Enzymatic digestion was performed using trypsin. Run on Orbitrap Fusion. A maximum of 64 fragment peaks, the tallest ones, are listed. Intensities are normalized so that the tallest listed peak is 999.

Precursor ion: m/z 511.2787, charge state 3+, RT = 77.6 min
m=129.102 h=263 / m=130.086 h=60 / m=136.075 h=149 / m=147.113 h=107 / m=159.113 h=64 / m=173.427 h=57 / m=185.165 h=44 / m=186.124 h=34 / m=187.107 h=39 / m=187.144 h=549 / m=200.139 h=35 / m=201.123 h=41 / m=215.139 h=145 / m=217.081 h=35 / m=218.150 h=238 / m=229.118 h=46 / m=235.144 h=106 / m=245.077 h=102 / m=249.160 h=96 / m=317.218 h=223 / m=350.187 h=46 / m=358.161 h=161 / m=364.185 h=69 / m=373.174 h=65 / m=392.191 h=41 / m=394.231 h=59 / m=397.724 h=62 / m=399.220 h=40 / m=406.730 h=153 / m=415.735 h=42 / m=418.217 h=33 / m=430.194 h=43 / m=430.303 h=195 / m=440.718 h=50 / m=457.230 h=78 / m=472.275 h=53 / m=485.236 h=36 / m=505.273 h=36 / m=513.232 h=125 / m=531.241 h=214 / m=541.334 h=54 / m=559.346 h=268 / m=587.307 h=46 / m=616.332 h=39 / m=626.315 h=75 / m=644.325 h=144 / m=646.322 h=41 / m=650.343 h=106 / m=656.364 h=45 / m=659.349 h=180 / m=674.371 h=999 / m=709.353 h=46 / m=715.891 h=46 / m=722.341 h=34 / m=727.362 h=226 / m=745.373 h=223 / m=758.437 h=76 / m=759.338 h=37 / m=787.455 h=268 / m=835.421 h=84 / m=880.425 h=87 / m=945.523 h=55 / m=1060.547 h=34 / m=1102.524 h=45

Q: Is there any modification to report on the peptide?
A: Yes, this peptide has deamidation on N5.

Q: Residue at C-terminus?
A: Residue: lysine (K).

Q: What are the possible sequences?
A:
* TLKEN(+0.98)GTLDEIVAK - 99%

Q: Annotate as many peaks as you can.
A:
129.102 → y1-H2O
130.086 → y1-NH3
147.113 → y1
159.113 → y3++
187.144 → a2
200.139 → y2-H2O
201.123 → y2-NH3
215.139 → b2
217.081 → internal EN(+0.98)-CO
218.150 → y2
229.118 → internal LD
245.077 → internal EN(+0.98)
317.218 → y3
358.161 → internal LDE
364.185 → b7-H2O++
373.174 → internal KEN(+0.98)
394.231 → y7++
430.194 → internal KEN(+0.98)G
430.303 → y4
457.230 → internal DEIV
472.275 → b4
505.273 → precursor-H2O+++
541.334 → y5-H2O
559.346 → y5
587.307 → b5
616.332 → a6
626.315 → b6-H2O
644.325 → b6
650.343 → y12-H2O++
656.364 → y6-H2O
659.349 → y12++
674.371 → y6
715.891 → y13++
727.362 → b7-H2O
745.373 → b7
787.455 → y7
945.523 → y9
1060.547 → y10
1102.524 → b10

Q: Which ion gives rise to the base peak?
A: Peak m/z 674.371 -> y6: the last 6 residues (DEIVAK), charge 1+.

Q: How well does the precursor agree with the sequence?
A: The mass error is +0.1 ppm, as the calculated m/z is 511.2786.